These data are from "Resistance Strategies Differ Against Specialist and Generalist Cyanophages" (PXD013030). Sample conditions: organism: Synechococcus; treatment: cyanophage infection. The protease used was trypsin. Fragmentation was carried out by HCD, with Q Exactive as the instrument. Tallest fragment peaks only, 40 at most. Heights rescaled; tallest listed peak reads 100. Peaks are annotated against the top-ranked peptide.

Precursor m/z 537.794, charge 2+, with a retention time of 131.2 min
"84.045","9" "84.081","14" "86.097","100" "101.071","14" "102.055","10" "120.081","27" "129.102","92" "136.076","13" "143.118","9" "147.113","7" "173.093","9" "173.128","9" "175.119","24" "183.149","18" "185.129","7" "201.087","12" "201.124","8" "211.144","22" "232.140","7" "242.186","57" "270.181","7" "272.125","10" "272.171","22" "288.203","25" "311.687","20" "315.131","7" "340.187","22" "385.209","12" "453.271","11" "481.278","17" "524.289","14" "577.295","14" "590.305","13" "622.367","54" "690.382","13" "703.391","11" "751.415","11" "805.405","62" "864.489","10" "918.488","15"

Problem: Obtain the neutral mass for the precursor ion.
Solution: It comes to 1073.573 Da, via (m/z − 1.00728) × 2.

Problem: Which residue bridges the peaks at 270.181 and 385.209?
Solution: Observed difference: 115.028. Matching residue: aspartate (D). Residue mass: 115.027.

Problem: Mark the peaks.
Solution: 86.097 [Imm-L/I] | 129.102 [a1] | 173.128 [int. IS-CO] | 175.119 [y1] | 201.124 [int. IS] | 242.186 [a2] | 270.181 [b2] | 288.203 [y2] | 385.209 [b3] | 577.295 [y5] | 690.382 [y6] | 805.405 [y7] | 918.488 [y8]

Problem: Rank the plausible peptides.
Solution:
* [+57.0215]-VIDISSDLR | highly likely, 85%

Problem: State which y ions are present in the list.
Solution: y1, y2, y5, y6, y7 and y8.

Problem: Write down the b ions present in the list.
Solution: b2 and b3.

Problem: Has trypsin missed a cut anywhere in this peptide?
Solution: Zero.

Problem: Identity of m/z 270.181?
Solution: The ion observed at m/z 270.181 is b2. It represents the first 2 residues (VI), charge 1+.